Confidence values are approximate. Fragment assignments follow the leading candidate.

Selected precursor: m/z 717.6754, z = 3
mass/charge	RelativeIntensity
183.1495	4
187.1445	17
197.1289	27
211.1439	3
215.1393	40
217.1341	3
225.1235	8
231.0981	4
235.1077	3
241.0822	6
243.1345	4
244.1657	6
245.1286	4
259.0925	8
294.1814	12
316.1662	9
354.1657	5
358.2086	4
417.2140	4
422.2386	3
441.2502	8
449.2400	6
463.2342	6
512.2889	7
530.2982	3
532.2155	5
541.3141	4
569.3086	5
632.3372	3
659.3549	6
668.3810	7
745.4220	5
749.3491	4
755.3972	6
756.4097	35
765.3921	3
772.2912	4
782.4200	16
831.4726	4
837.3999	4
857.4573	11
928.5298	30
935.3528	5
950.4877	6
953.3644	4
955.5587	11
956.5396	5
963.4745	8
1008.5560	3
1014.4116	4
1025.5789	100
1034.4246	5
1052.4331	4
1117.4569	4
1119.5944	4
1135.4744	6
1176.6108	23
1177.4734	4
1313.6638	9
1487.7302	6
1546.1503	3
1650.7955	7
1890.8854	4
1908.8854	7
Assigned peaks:
a2	215.14
y6	756.41
y10	1176.61
y2	294.18
y7	857.46
y11	1313.66
PFA internal	316.17
y3	441.25
b2-18	225.12
y4	512.29
y16	1908.89
y14	1650.80
y13	1487.73
y5	659.35
PFAF internal	463.23
b3-18	354.17
y16-18	1890.89
b9-18	1014.41
b2	243.13
TPFA internal	417.21
b10-18	1177.47
y9	1119.59
ID: EIEEYSSHGYVTPFAFFK [very strong, 99%]
Monoisotopic mass: 2149.9997 Da
Precursor mass error: +2.2 ppm
Matched intensity: 38%
Cleavages seen: 12 of 17
Neutral mass: 2150.004 Da
Apparently also in the isolation window: TIYAVTENAYPPLNFVNPK, 3+, precursor 717.71. Ions: y2 244.17, y3 358.21, b4 449.24, y7 831.47, y8 928.53, b9 963.47, y9 1025.58

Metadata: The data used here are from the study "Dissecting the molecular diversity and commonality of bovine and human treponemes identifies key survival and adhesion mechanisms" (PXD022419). Conditions of this sample: organism: Treponema phagedenis; material: cell pellet. Protease: trypsin. These spectra were measured on Q Exactive.